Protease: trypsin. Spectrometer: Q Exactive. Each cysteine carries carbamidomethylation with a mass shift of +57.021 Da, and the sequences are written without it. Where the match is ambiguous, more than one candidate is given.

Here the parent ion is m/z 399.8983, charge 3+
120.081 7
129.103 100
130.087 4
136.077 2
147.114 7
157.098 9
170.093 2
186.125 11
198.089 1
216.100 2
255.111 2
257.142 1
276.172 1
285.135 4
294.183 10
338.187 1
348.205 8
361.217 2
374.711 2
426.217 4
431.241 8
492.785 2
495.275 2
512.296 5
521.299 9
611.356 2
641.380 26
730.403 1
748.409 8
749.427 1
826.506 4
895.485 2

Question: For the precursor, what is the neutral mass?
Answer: 1196.673 Da, from (m/z − 1.00728) × 3.

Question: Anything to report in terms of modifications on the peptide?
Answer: No, none to report.

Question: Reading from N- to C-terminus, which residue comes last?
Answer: K = lysine.

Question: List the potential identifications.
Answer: GVGGTGKPLHFK
Conf.: firm, 99%

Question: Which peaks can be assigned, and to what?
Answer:
| m/z | ion |
|---|---|
| 120.081 | imm. F |
| 129.103 | a2 |
| 130.087 | y1-NH3 |
| 147.114 | y1 |
| 157.098 | b2 |
| 186.125 | a3 |
| 198.089 | internal GGT-H2O |
| 216.100 | internal GGT |
| 257.142 | internal HF-CO |
| 276.172 | y2-H2O |
| 285.135 | internal HF |
| 294.183 | y2 |
| 348.205 | internal PLH |
| 431.241 | y3 |
| 492.785 | y9^2 |
| 495.275 | internal PLHF |
| 512.296 | y10-H2O^2 |
| 521.299 | y10^2 |
| 641.380 | y5 |
| 749.427 | b9-H2O |
| 826.506 | y7 |

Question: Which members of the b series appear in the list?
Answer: b2.